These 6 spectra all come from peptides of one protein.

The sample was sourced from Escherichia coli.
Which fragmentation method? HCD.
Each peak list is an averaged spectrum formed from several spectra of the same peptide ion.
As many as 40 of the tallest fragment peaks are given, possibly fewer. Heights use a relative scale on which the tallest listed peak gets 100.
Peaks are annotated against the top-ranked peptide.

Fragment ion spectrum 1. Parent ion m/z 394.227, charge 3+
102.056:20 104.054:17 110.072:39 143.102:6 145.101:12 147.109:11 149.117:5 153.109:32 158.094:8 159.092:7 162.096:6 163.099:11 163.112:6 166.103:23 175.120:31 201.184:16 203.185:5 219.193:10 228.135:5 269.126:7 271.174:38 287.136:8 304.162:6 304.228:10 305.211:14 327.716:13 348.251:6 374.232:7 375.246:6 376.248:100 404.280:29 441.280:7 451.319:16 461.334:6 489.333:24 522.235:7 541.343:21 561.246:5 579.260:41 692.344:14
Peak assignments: {"175.120": "y1", "304.162": "y2", "522.235": "y4", "579.260": "y5", "692.344": "y6", "376.248": "b1", "489.333": "b2", "158.094": "y1-NH3", "287.136": "y2-NH3", "561.246": "y5-H2O", "348.251": "a1", "461.334": "a2", "102.056": "immonium E", "104.054": "immonium M", "305.211": "tag ion"}
Call: (+304.21)-AILGSMER
Match confidence: secure

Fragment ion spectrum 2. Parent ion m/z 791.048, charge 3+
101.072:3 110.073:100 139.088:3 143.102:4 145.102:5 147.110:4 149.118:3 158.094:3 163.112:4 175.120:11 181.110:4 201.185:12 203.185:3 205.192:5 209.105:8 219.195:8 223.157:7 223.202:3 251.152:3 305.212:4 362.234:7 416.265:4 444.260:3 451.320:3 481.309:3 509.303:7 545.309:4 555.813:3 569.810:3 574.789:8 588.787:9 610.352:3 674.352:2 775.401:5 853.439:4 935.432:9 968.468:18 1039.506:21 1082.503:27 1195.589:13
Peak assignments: {"175.120": "y1", "416.265": "y3", "545.309": "y4", "674.352": "y5", "775.401": "y6", "935.432": "y7", "1082.503": "y8", "1195.589": "y9", "362.234": "b1", "509.303": "b2", "610.352": "b3", "853.439": "b5", "968.468": "b6", "1039.506": "b7", "588.787": "b8 2+", "158.094": "y1-NH3", "481.309": "a2", "181.110": "AH-CO internal", "209.105": "AH internal", "223.157": "HI-CO internal", "251.152": "HI internal", "101.072": "immonium Q", "110.073": "immonium H", "305.212": "tag ion"}
Call: (+304.21)-GFTQDDAHIFC(+57.02)TEEQIR
Match confidence: secure

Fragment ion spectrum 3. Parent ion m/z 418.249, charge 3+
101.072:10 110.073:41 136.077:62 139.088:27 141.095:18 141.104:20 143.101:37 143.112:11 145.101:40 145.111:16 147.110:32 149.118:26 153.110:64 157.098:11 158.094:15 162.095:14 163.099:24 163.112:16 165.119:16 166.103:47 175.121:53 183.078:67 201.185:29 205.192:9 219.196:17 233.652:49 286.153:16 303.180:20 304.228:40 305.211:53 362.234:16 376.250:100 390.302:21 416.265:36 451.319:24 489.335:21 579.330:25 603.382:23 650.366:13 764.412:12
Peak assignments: {"175.121": "y1", "303.180": "y2", "416.265": "y3", "579.330": "y4", "650.366": "y5", "764.412": "y6", "376.250": "b1", "489.335": "b2", "603.382": "b3", "158.094": "y1-NH3", "286.153": "y2-NH3", "101.072": "immonium Q", "136.077": "immonium Y", "305.211": "tag ion"}
Call: (+304.21)-ALNAYLQR
Match confidence: secure

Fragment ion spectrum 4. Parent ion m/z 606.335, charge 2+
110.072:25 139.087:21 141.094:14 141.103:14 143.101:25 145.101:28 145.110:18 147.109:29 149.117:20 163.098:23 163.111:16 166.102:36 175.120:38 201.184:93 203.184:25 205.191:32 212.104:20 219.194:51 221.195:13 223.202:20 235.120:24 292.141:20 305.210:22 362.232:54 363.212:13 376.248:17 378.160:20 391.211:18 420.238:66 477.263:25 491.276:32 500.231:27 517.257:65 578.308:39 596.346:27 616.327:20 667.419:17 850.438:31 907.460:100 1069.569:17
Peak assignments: {"175.120": "y1", "517.257": "y4", "616.327": "y5", "850.438": "y7", "362.232": "b1", "596.346": "b3", "500.231": "y4-NH3", "110.072": "immonium H", "305.210": "tag ion"}
Call: (+304.21)-GPHVPNMR
Match confidence: secure

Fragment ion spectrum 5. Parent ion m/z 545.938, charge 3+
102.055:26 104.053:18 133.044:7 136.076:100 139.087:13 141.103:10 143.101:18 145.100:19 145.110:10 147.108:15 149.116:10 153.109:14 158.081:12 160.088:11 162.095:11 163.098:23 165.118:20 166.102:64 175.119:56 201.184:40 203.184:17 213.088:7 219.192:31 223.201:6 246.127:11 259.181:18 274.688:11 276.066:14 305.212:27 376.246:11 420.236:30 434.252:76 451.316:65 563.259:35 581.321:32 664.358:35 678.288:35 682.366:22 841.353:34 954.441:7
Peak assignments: {"175.119": "y1", "563.259": "y4", "678.288": "y5", "841.353": "y6", "954.441": "y7", "434.252": "b1", "581.321": "b2", "682.366": "b3", "664.358": "b3-H2O", "276.066": "DC(+57.02) internal", "102.055": "immonium E", "133.044": "immonium C(cam)", "136.076": "immonium Y", "305.212": "tag ion"}
Call: (+304.21)-EFTLYDC(+57.02)LDR
Match confidence: secure

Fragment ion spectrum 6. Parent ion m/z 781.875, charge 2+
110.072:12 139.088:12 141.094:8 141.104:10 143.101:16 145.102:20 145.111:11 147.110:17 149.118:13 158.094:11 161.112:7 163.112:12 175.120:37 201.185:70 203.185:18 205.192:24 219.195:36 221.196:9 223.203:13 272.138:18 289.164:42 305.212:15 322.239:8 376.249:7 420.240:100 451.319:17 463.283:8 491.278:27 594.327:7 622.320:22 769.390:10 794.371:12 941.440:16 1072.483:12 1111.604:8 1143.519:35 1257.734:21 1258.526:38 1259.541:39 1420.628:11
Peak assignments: {"175.120": "y1", "289.164": "y2", "794.371": "y7", "941.440": "y8", "1072.483": "y9", "1143.519": "y10", "420.240": "b1", "491.278": "b2", "622.320": "b3", "769.390": "b4", "158.094": "y1-NH3", "272.138": "y2-NH3", "463.283": "a2", "594.327": "a3", "305.212": "tag ion"}
Call: (+304.21)-DAMFTTSSENR
Match confidence: secure

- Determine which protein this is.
  Threonine--tRNA ligase (thrS, P0A8M3).

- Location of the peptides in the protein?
  GPHVPNMR (184-191), ALNAYLQR (228-235), DAMFTTSSENR (315-325), GFTQDDAHIFCTEEQIR (378-394), EFTLYDCLDR (467-476), AILGSMER (513-520).

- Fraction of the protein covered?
  Coverage = 62/642 residues = 10%.